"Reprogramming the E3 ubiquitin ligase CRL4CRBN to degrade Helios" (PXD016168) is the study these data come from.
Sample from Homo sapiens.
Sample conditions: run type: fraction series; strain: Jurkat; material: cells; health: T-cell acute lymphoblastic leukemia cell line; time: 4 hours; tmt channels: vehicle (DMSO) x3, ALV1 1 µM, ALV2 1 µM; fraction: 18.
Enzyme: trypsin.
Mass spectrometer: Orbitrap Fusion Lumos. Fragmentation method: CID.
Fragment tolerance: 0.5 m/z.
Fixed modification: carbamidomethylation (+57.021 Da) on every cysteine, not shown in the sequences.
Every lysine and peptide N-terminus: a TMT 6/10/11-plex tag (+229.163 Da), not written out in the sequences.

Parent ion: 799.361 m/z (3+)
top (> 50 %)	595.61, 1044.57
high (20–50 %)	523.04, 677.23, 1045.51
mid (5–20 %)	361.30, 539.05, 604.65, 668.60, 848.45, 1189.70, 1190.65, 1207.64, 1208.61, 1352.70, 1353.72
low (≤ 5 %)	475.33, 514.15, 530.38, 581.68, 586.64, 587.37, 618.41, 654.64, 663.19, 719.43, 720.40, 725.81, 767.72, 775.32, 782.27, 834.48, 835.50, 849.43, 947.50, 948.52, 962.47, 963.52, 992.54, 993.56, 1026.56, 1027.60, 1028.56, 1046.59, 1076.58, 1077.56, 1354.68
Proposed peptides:
  MPCSEQNLYPVEDENGER	99%
Formula: C96[13C]4H155N26[15N]O37S2 | Calculated monoisotopic mass: 2395.0623 Da | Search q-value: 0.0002 | Source protein: Poly(ADP-ribose) glycohydrolase (PARG, Q86W56)
Peak assignments:
475.33,y4
719.43,y6 +DE
848.45,y7 +E
947.50,y8 +V
1044.57,y9 +P
523.04,y9²⁺
1207.64,y10 +Y
604.65,y10²⁺
618.41,b3 +MPC
834.48,b5 +SE
1076.58,b7 +QN
539.05,b7²⁺
1189.70,b8 +L
1352.70,b9 +Y
677.23,b9²⁺
587.37,y5-NH3
595.61,b8²⁺ or y10-H2O²⁺
720.40,y6 13C
835.50,b5 13C
849.43,y7 13C
948.52,y8 13C
1045.51,y9 13C